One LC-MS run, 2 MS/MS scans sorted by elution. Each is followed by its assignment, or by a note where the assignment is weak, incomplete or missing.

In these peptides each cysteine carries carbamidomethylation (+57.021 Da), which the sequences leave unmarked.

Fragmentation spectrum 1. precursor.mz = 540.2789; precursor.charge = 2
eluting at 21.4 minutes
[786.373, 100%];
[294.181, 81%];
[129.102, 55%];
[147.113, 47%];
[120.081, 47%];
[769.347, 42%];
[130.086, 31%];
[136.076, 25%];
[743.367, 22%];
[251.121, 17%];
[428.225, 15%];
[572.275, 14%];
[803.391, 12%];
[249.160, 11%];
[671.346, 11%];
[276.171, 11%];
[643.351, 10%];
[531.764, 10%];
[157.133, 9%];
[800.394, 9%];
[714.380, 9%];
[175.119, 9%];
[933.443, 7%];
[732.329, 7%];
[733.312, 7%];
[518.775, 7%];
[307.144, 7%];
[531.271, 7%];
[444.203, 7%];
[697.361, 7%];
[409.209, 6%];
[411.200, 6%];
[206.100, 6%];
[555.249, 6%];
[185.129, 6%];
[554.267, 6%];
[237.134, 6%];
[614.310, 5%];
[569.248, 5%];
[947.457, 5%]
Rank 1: (+43.01)-RLDGSVDFK (80%)
Annotation: imm F = 120.08 | y1-H2O = 129.10 | y1-NH3 = 130.09 | y1 = 147.11 | y2-H2O = 276.17 | y2 = 294.18 | y3 = 409.21 | b3-NH3 = 411.20 | b3 = 428.23 | precursor-H2O 2+ = 531.27 | precursor-NH3 2+ = 531.76 | b5-H2O = 554.27 | b5-NH3 = 555.25 | b5 = 572.28 | a6 = 643.35 | b6 = 671.35 | b7-NH3 = 769.35 | b7 = 786.37 | b8 = 933.44

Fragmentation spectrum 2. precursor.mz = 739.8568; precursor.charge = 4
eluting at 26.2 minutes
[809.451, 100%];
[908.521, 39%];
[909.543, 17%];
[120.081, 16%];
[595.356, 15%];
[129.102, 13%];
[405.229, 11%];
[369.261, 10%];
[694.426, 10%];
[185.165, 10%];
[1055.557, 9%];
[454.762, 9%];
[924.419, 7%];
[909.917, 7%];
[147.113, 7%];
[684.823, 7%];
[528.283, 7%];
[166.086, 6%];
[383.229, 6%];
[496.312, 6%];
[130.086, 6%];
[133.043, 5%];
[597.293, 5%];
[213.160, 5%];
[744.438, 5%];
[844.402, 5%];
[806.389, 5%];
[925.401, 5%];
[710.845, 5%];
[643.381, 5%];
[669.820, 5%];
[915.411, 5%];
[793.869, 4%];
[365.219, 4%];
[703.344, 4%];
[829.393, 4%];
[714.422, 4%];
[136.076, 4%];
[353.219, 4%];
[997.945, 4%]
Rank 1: LVRPEVDVM(+15.99)CTAFHDNEETFLK(+162.05)K (25%)
Annotation: imm F = 120.08 | y1-H2O = 129.10 | y1-NH3 = 130.09 | imm C(cam) = 133.04 | y1 = 147.11 | a2 = 185.17 | b2 = 213.16 | b3 = 369.26 | b7 2+ = 405.23 | b8 2+ = 454.76 | b9 2+ = 528.28 | b5 = 595.36 | b6 = 694.43 | b7 = 809.45 | b8 = 908.52 | b9 = 1055.56

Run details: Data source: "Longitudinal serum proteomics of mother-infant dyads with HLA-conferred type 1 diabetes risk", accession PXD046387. Sample origin: Homo sapiens. Serum diluted in 8 M urea, reduced (DTT), alkylated (IAA), trypsin digested, SepPak desalted; 500 ng on EASY-nLC 1200 with 40 cm C18 column, Q Exactive HF, data-dependent top-15 HCD. The digesting enzyme was trypsin. Fragmentation was carried out by HCD, with Q Exactive HF as the instrument.